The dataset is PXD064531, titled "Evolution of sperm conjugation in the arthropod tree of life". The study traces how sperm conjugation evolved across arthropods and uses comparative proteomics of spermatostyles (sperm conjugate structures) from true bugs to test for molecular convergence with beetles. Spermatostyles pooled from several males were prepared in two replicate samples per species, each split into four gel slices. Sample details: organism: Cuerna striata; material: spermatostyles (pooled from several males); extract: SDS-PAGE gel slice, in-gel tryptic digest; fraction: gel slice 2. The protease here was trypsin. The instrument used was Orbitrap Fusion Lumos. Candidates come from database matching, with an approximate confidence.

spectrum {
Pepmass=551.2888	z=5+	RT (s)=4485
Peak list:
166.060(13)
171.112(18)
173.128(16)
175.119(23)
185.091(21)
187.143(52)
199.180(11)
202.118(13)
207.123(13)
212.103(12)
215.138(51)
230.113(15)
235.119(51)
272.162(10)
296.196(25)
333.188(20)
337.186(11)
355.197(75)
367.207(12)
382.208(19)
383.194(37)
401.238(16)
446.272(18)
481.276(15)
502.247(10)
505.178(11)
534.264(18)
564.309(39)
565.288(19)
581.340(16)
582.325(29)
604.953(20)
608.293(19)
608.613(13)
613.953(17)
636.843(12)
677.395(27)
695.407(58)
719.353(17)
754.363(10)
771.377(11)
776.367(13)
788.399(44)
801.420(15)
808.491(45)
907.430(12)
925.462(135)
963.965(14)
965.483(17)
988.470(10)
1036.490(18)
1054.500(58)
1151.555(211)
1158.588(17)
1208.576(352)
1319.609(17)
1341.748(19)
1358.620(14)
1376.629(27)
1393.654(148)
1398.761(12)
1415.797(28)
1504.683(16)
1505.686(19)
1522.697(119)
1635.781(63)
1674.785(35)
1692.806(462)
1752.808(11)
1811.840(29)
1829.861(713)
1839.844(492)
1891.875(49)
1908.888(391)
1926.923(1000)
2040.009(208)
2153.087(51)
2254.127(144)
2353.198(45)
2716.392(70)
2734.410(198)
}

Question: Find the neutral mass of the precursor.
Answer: The m/z less the proton mass (1.00728), all multiplied by 5, is 2751.408 Da.

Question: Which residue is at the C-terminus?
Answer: R, that is, arginine.

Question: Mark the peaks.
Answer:
- 171.112: int. GL
- 175.119: y1
- 187.143: int. TL-CO
- 202.118: a2
- 207.123: int. PH-CO
- 212.103: b2-H2O
- 215.138: int. TL
- 230.113: b2
- 235.119: int. PH
- 272.162: int. TGL
- 382.208: b4-H2O
- 383.194: b4-NH3
- 481.276: b5-H2O
- 534.264: int. PHGLE
- 582.325: b6-H2O
- 695.407: b7-H2O
- 771.377: y7-NH3
- 788.399: y7
- 808.491: b8-H2O
- 925.462: y8
- 963.965: y18^2
- 1036.490: y9-H2O
- 1054.500: y9
- 1151.555: y10
- 1208.576: y11
- 1319.609: y12-NH3
- 1341.748: b13-H2O
- 1376.629: y13-NH3
- 1393.654: y13
- 1398.761: b14-H2O
- 1504.683: y14-H2O
- 1505.686: y14-H2O 13C
- 1522.697: y14
- 1635.781: y15
- 1674.785: y16-H2O
- 1692.806: y16
- 1811.840: y17-H2O
- 1829.861: y17
- 1908.888: y18-H2O
- 1926.923: y18
- 2040.009: y19
- 2153.087: y20
- 2254.127: y21
- 2353.198: y22

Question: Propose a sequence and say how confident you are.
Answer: QTGLVTLLPHGLEGQGPEHSSGRPER
Confidence in the match: very high

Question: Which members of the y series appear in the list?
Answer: y1, y7, y8, y9, y10, y11, y13, y14, y15, y16, y17, y18, y19, y20, y21 and y22.

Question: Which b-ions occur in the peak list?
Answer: b2.